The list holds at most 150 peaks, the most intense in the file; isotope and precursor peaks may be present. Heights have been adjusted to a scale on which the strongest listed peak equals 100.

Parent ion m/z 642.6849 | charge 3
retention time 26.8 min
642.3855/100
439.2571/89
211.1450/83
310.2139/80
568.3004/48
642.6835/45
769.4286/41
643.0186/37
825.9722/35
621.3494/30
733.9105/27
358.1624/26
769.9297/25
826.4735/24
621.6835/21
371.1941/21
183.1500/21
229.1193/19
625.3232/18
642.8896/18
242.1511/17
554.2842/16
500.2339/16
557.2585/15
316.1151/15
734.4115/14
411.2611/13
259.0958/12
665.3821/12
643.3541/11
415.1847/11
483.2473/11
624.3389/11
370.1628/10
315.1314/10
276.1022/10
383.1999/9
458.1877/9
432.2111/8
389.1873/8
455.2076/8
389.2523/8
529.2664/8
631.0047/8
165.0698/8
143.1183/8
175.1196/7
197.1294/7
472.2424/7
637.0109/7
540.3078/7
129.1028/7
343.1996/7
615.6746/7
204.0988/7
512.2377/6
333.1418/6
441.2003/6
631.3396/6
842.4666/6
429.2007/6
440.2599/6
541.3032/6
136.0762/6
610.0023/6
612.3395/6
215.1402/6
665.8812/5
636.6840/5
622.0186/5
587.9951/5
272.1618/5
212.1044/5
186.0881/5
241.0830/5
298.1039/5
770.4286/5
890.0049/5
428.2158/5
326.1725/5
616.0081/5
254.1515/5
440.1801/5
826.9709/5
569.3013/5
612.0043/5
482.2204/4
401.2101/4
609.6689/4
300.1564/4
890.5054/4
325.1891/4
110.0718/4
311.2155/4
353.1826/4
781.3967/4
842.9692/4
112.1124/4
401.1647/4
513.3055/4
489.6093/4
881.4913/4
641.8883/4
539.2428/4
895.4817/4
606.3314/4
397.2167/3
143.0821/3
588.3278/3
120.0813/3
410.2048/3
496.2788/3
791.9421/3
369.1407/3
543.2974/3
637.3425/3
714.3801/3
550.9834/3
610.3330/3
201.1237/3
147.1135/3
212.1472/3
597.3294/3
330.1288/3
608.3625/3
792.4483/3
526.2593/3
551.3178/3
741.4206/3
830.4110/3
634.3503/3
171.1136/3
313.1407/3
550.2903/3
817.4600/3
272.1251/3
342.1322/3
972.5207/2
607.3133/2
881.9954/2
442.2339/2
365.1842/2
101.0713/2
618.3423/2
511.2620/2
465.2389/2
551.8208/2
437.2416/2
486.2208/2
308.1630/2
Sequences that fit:
#1 M[Oxidation]QLAHNLLSERLDTLR	very high
Chemical formula: C81H140N26O26S
Theoretical neutral mass: 1925.0153 Da
Mass error: +9.1 ppm
Backbone bonds with an ion: 8 of 15
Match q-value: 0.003
Protein: Phosphate-specific transport system accessory protein PhoU (DVU_1475, Q72C09)
Species: Nitratidesulfovibrio vulgaris
Measured neutral mass: 1925.033 Da
Order taken from the database: L7-D13, T14-L15
Annotated peaks: y(1) at 175.1196 | y(3) at 389.2523 | y(10)²⁺ at 608.3625 | y(11)²⁺ at 665.3821 | y(12)²⁺ at 733.9105 | y(13)²⁺ at 769.4286 | y(14)²⁺ at 825.9722 | y(14)³⁺ at 550.9834 | y(15)²⁺ at 890.0049 | b(2) at 276.1022 | b(3) at 389.1873 | y(8)-NH3 at 972.5207 | y(14)-NH3²⁺ at 817.4600 | y(15)-NH3²⁺ at 881.4913 | b(2)-CH4SO at 212.1044 | b(3)-CH4SO at 325.1891 | precursor-CH4SO³⁺ at 621.3494 | precursor-H2O³⁺ at 636.6840 | precursor-NH3³⁺ at 637.0109 | precursor³⁺ at 642.6835 | imm Q at 101.0713 | imm H at 110.0718 | y(14)³⁺ M+1 at 551.3178 | precursor-CH4SO³⁺ M+1 at 621.6835 | precursor-CH4SO³⁺ M+2 at 622.0186 | precursor-NH3³⁺ M+1 at 637.3425 | precursor³⁺ M+1 at 643.0186 | precursor³⁺ M+2 at 643.3541 | y(11)²⁺ M+1 at 665.8812 | y(12)²⁺ M+1 at 734.4115 | y(13)²⁺ M+1 at 769.9297 | y(13)²⁺ M+2 at 770.4286 | y(14)²⁺ M+1 at 826.4735 | y(14)²⁺ M+2 at 826.9709 | y(15)-NH3²⁺ M+1 at 881.9954 | y(15)²⁺ M+1 at 890.5054

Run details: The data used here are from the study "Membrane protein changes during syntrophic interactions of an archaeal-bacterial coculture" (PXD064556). The study covers Nitratidesulfovibrio vulgaris str. Hildenborough and Methanococcus maripaludis S2. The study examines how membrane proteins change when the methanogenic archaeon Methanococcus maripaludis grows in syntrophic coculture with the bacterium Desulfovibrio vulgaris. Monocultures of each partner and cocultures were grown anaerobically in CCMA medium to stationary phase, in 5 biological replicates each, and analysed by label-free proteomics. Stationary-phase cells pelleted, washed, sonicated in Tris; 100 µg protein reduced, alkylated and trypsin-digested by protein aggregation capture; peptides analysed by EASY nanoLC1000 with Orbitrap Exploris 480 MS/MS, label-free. The sample: material: whole cells; medium: CCMA medium, anaerobic, 37 °C; time: stationary phase. Peptides were generated by digestion with trypsin. Run on Orbitrap Exploris 480, fragmented with HCD.